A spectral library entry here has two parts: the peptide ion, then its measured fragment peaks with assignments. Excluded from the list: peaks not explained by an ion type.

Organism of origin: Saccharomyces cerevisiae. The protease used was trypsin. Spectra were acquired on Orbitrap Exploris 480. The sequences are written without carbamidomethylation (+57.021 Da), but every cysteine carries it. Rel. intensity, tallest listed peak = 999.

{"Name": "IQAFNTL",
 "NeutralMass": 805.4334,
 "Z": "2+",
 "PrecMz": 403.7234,
 "masses": [101.071, 120.081, 132.102, 215.140, 225.124, 233.149, 242.150, 313.187, 329.182, 347.172, 432.259, 460.253, 657.336, 658.324, 675.348],
 "heights": [118, 707, 903, 213, 162, 252, 999, 854, 381, 120, 277, 170, 116, 124, 117],
 "ann": ["imm(Q)", "imm(F)", "y1", "y2-18", "b2-17", "y2", "b2", "b3", "y3-18", "int QAF", "a4", "b4", "b6-18", "b6-17", "b6"]}
Match probability: 0.98

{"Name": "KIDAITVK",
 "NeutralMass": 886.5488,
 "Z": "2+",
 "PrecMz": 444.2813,
 "masses": [101.107, 129.102, 130.086, 147.113, 214.192, 246.182, 300.156, 347.228, 401.202, 435.767, 531.353, 541.338, 642.378, 646.377, 759.461],
 "heights": [60, 999, 274, 395, 47, 86, 79, 124, 62, 124, 79, 60, 66, 360, 346],
 "ann": ["a1", "y1-18", "y1-17", "y1", "a2", "y2", "int IDA", "y3", "int DAIT", "precursor-17(2+)", "y5", "b5", "b6", "y6", "y7"]}
Match probability: 0.99

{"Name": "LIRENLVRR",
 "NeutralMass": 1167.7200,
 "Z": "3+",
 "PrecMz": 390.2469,
 "masses": [102.055, 175.119, 199.180, 329.211, 384.572, 393.734, 413.263, 463.269, 519.812, 626.362, 769.437],
 "heights": [192, 480, 211, 175, 280, 133, 151, 521, 999, 285, 86],
 "ann": ["imm(E)", "y1", "a2", "y5(2+)", "precursor-17(3+)", "y6(2+)", "y3-17", "y7-17(2+)", "y8-17(2+)", "b5", "y6-17"]}
Match probability: 0.99

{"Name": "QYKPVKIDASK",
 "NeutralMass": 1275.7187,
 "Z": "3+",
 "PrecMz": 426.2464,
 "masses": [101.071, 129.102, 130.087, 136.076, 147.113, 216.136, 234.145, 274.118, 305.182, 325.224, 363.715, 402.209, 420.204, 420.243, 420.573, 429.260, 533.294, 599.322, 661.383],
 "heights": [78, 999, 155, 174, 182, 55, 97, 55, 129, 84, 82, 62, 117, 136, 183, 95, 196, 96, 98],
 "ann": ["a1", "y1-18", "y1-17", "imm(Y)", "y1", "y2-18", "y2", "b2-18", "y3", "int KPV", "b6-18(2+)", "b3-18", "y4", "precursor-18(3+)", "precursor-17(3+)", "b7(2+)", "y5", "b5-17", "y6"]}
Match probability: 0.99

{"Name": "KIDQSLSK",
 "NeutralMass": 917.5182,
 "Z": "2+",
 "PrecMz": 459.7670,
 "masses": [101.107, 129.102, 130.087, 147.113, 234.145, 434.262, 451.254, 545.293, 555.285, 562.321, 572.302, 677.346, 685.383, 772.422, 790.428],
 "heights": [104, 999, 194, 249, 365, 98, 306, 121, 153, 158, 123, 887, 90, 118, 881],
 "ann": ["a1", "y1-18", "y1-17", "y1", "y2", "y4", "precursor-17(2+)", "y5-17", "b5-17", "y5", "b5", "y6", "b6", "b7", "y7"]}
Match probability: 0.99

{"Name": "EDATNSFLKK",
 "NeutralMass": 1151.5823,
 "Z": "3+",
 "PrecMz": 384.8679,
 "masses": [102.055, 120.081, 129.102, 130.086, 147.113, 227.066, 275.208, 368.721, 388.292, 410.732, 419.245, 535.359, 622.394, 719.411, 736.435, 837.486],
 "heights": [198, 297, 999, 296, 400, 145, 225, 152, 169, 107, 138, 136, 244, 123, 263, 105],
 "ann": ["a1", "imm(F)", "y1-18", "y1-17", "y1", "b2-18", "y2", "y6(2+)", "y3", "y7-17(2+)", "y7(2+)", "y4", "y5", "y6-17", "y6", "y7"]}
Match probability: 0.99